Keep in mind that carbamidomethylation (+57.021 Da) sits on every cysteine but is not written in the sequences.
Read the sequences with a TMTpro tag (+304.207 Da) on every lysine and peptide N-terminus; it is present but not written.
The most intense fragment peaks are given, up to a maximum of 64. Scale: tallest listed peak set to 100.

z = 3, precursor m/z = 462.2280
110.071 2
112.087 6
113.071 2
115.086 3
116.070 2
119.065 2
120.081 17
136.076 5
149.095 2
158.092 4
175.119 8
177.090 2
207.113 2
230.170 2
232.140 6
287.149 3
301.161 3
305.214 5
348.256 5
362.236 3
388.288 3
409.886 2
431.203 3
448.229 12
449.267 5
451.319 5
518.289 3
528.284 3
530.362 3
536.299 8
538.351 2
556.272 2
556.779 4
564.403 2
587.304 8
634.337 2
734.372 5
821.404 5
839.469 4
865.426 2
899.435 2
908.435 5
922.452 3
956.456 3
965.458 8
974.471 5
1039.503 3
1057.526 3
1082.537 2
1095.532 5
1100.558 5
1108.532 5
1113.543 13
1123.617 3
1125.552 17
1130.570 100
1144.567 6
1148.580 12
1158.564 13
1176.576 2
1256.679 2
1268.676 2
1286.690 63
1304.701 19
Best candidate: GSSFRFS(ph)GR
Chance of being right: 0.99
Alternatives: none
Elemental formula: C51[13C]7H91N16[15N]2O19P | From protein: FERM, ARHGEF and pleckstrin domain-containing protein 1 (Farp1, F1LYQ8) | Taxon: Rattus norvegicus
Peak annotations: 112.087 imm. R-NH3; 120.081 imm. F; 158.092 y1-NH3; 175.119 y1; 232.140 y2; 301.161 y3-H3PO4; 305.214 cleaved tag; 362.236 b1; 448.229 y4-H3PO4; 449.267 b2; 518.289 b3-H2O; 528.284 b7-H3PO4^2+; 536.299 b3; 839.469 b5

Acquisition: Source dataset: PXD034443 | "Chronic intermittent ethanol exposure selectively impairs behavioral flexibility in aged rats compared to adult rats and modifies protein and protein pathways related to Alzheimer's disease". The sample comes from Rattus norvegicus. Protease: trypsin. Measured on Q Exactive HF.